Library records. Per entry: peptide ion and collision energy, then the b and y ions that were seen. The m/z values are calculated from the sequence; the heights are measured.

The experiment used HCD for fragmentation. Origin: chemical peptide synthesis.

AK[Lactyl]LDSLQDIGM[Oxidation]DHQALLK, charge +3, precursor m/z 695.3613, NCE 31
(272.160 999) = b2
(147.113 353) = y1
(850.420 258) = y15 2+
(1028.519 254) = y9
(906.962 228) = y16 2+
(260.197 211) = y2
(385.245 164) = b3
(709.436 130) = y6
(571.305 123) = y10 2+
(187.144 106) = y3 2+
(587.304 92) = b5
(749.390 90) = y13 2+
(557.293 86) = b10 2+
(692.848 71) = y12 2+
(1256.630 68) = y11
(444.318 66) = y4
(500.271 63) = b4
(373.281 59) = y3
(514.763 59) = y9 2+
(572.377 52) = y5
(943.473 49) = b8
(1141.603 46) = y10
(688.324 45) = b12 2+
(472.240 42) = b8 2+
(350.697 29) = b6 2+
(792.906 27) = y14 2+
(486.253 26) = y8 2+
(828.446 25) = b7
(628.819 19) = y11 2+
(700.388 17) = b6
(1384.689 16) = y12
(971.498 16) = y8
(1113.579 16) = b10
(824.462 13) = y7
(1056.557 5) = b9

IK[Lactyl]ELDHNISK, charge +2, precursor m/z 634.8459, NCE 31
(147.113 999) = y1
(955.484 845) = y8
(314.207 770) = b2
(578.304 652) = y9 2+
(234.145 605) = y2
(443.250 490) = b3
(1155.600 369) = y9
(826.442 331) = y7
(922.463 315) = b7
(598.331 286) = y5
(461.735 272) = b7 2+
(713.358 159) = y6
(1035.547 101) = b8
(1122.579 83) = b9
(808.420 29) = b6
(336.184 26) = b5 2+
(347.229 19) = y3

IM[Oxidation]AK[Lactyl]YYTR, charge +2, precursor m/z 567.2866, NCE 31
(873.446 999) = y6
(602.293 325) = y4
(175.119 308) = y1
(261.127 216) = b2
(802.409 209) = y5
(439.230 124) = y3
(1020.482 99) = y7
(532.280 92) = b4
(276.167 85) = y2
(332.164 75) = b3
(510.745 64) = y7 2+
(437.227 34) = y6 2+
(480.231 13) = b7 2+
(695.343 12) = b5
(429.707 11) = b6 2+
(959.454 3) = b7
(401.708 3) = y5 2+

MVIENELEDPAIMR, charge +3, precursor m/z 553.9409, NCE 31
(587.333 999) = y5
(294.170 586) = y5 2+
(175.119 565) = y1
(490.281 400) = y4
(231.116 338) = b2
(831.403 332) = y7
(716.328 254) = b6
(702.360 254) = y6
(419.243 178) = y3
(344.200 161) = b3
(473.243 132) = b4
(306.159 129) = y2
(587.286 57) = b5
(351.684 48) = y6 2+
(416.205 31) = y7 2+
(829.412 30) = b7
(944.487 29) = y8
(1073.482 25) = b9
(210.125 13) = y3 2+
(472.747 13) = y8 2+
(1073.530 8) = y9
(1187.573 6) = y10

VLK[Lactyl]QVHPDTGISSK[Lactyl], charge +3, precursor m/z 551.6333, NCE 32
(720.870 999) = y12 2+
(876.431 474) = y8
(777.412 425) = y13 2+
(213.160 263) = b2
(507.249 212) = y9 2+
(664.351 187) = y6
(110.071 184) = y1 2+
(1013.490 168) = y9
(393.198 104) = y3
(779.378 99) = y7
(1112.558 82) = y10
(574.309 82) = b10 2+
(438.719 79) = y8 2+
(620.812 74) = y11 2+
(413.276 66) = b3
(563.304 46) = y5
(541.334 42) = b4
(556.783 38) = y10 2+
(389.235 25) = b6 2+
(640.403 25) = b5
(1240.617 24) = y11
(506.282 17) = y4
(1147.611 11) = b10
(495.274 6) = b8 2+
(989.541 2) = b8

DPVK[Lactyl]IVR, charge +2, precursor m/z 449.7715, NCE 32
(587.388 999) = y4
(686.456 597) = y5
(392.258 566) = y6 2+
(387.271 543) = y3
(175.119 387) = y1
(213.087 376) = b2
(274.187 228) = y2
(312.155 140) = b3
(512.271 114) = b4
(343.732 78) = y5 2+
(362.716 49) = b6 2+
(783.509 25) = y6
(724.424 10) = b6

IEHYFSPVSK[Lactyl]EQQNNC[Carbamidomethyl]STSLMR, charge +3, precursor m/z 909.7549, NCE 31
(1389.668 999) = b11
(695.338 739) = b11 2+
(175.119 354) = y1
(777.357 311) = b6
(694.355 305) = y6
(690.325 250) = b5
(306.159 231) = y2
(380.193 230) = b3
(973.478 188) = b8
(506.276 176) = y4
(419.243 129) = y3
(304.165 99) = y5 2+
(607.323 88) = y5
(437.708 77) = b7 2+
(1060.510 72) = b9
(427.697 67) = y7 2+
(543.256 62) = b4
(487.243 61) = b8 2+
(1260.626 49) = b10
(484.718 48) = y8 2+
(243.134 38) = b2
(937.439 38) = b15 2+
(975.954 37) = y16 2+
(1082.472 28) = y9
(630.817 25) = b10 2+
(1093.004 19) = y18 2+
(541.740 9) = y9 2+
(823.396 9) = b13 2+
(1645.786 6) = b13

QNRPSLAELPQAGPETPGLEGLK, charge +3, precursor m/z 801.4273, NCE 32
(1009.543 999) = b9
(896.458 779) = b8
(713.419 501) = y7
(1097.584 493) = y11
(1040.562 479) = y10
(697.370 447) = y14 2+
(1168.621 338) = y12
(448.733 260) = b8 2+
(505.275 260) = b9 2+
(520.785 228) = y10 2+
(147.113 189) = y1
(1393.732 174) = y14
(814.467 159) = y8
(767.416 120) = b7
(317.218 118) = y3
(1362.712 102) = b13
(1305.691 93) = b12
(446.261 91) = y4
(696.379 73) = b6
(357.213 69) = y7 2+
(399.210 66) = b3
(384.212 66) = b7 2+
(616.366 59) = y6
(943.509 55) = y9
(553.801 54) = b10 2+
(1234.654 45) = b11
(549.295 44) = y11 2+
(496.263 32) = b4
(559.345 30) = y5
(753.912 29) = y15 2+
(617.831 26) = b11 2+
(845.431 23) = b16 2+
(653.349 20) = b12 2+
(648.843 19) = y13 2+
(681.860 17) = b13 2+
(243.109 15) = b2
(922.469 12) = b18 2+
(1296.679 8) = y13
(407.737 6) = y8 2+
(818.433 4) = y16 2+
(260.197 4) = y2
(159.113 3) = y3 2+
(979.010 3) = b19 2+
(910.494 3) = y18 2+

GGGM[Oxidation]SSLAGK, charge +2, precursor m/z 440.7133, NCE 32
(562.320 999) = y6
(204.134 656) = y2
(275.171 576) = y3
(412.203 409) = y9 2+
(115.050 385) = b2
(172.072 353) = b3
(709.355 329) = y7
(383.692 263) = y8 2+
(388.255 261) = y4
(475.287 253) = y5
(147.113 249) = y1
(319.107 141) = b4
(406.139 110) = b5
(355.181 104) = y7 2+
(766.376 102) = y8
(677.292 89) = b8
(734.314 33) = b9